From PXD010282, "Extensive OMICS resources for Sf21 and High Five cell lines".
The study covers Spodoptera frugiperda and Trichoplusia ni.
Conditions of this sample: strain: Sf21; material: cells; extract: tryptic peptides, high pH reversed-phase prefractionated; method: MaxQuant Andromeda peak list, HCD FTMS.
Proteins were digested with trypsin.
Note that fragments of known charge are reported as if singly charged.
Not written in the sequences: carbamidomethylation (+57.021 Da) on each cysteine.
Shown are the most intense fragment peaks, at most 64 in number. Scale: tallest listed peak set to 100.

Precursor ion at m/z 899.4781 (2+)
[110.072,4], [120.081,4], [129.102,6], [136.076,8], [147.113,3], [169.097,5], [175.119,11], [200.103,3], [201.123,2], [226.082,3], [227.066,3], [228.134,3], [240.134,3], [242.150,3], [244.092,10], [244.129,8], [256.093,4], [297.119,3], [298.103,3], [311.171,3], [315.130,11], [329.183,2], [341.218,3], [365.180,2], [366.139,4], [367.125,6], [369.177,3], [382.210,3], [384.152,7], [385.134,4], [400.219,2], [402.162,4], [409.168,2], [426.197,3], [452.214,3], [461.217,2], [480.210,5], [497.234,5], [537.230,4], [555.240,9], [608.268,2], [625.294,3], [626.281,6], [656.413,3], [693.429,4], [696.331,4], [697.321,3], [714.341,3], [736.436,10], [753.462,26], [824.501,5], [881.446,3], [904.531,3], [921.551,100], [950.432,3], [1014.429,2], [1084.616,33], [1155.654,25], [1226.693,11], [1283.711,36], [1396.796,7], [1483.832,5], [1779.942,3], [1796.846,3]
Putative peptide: QDASLGAAYPAPPGTLLR
Reliability: 99%
Modifications: none
Calculated monoisotopic mass: 1796.9421 Da
Bonds covered: 12 of 17
Interpreted peaks:
y9	921.551
y13	1283.711
y10	1084.616
y7	753.462
y11	1155.654
y1	175.119
b3	315.130
y12	1226.693
b2	244.092
y7-NH3	736.436
b6-NH3	555.240
immonium Y	136.076
b4-H2O	384.152
y14	1396.796
b7-NH3	626.281
y15	1483.832
int. PA	169.097
y8	824.501
b5-H2O	497.234
b4-NH3	385.134
b4	402.162
b8-H2O	696.331
b2-H2O	226.082
b3-NH3	298.103
b7-H2O	625.294
y9-NH3	904.531
b3-H2O	297.119
y6	656.413
int. LGA	242.150
b8	714.341
int. GAA	200.103
b8-NH3	697.321
b2-NH3	227.066
int. ASLG	329.183
int. SL	201.123